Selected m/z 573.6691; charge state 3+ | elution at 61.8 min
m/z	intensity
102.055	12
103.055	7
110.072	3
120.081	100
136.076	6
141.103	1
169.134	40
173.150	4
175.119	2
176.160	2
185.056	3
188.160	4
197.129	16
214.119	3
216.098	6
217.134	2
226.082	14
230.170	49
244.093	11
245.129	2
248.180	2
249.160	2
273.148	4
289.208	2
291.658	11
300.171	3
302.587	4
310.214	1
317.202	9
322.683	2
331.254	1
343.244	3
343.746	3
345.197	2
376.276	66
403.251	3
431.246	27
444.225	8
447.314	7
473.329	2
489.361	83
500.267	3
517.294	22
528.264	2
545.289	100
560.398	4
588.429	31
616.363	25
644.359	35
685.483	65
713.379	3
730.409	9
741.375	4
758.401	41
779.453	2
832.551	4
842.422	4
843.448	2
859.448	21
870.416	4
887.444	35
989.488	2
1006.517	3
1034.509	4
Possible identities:
1) (+229.16)-SNNVNEFPVLK(+229.16), probability 99%
Formula: C72[13C]8H129N17[15N]2O22; Monoisotopic mass: 1717.9769 Da; Precursor error: +5.0 ppm; Share of listed intensity explained: 89%; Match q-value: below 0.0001; Protein: Exportin-2 (Cse1l, Q9ERK4); Location: 471-481; Organism: Mus musculus
Identified fragments: imm(E) = 102.055 | imm(F) = 120.081 | internal-PV-CO = 169.134 | internal-PV = 197.129 | internal-NV = 214.119 | internal-NE-CO = 216.098 | internal-FP-CO = 217.134 | internal-NE-H2O = 226.082 | whole tag = 230.170 | internal-NE = 244.093 | internal-FP = 245.129 | a(1) = 289.208 | internal-PVL = 310.214 | b(1) = 317.202 | y(4)²⁺ = 343.244 | y(1) = 376.276 | a(2) = 403.251 | b(2) = 431.246 | y(2) = 489.361 | a(3) = 517.294 | b(3)-NH3 = 528.264 | b(3) = 545.289 | y(3) = 588.429 | a(4) = 616.363 | b(4) = 644.359 | y(4) = 685.483 | a(5) = 730.409 | b(5)-NH3 = 741.375 | b(5) = 758.401 | y(5) = 832.551 | a(6) = 859.448 | b(6)-NH3 = 870.416 | b(6) = 887.444 | a(7) = 1006.517 | b(7) = 1034.509

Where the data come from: Biological source: Mus musculus. The sample: material: skeletal muscle. The sample was digested using trypsin. Measurements were performed with Q Exactive HF as the instrument.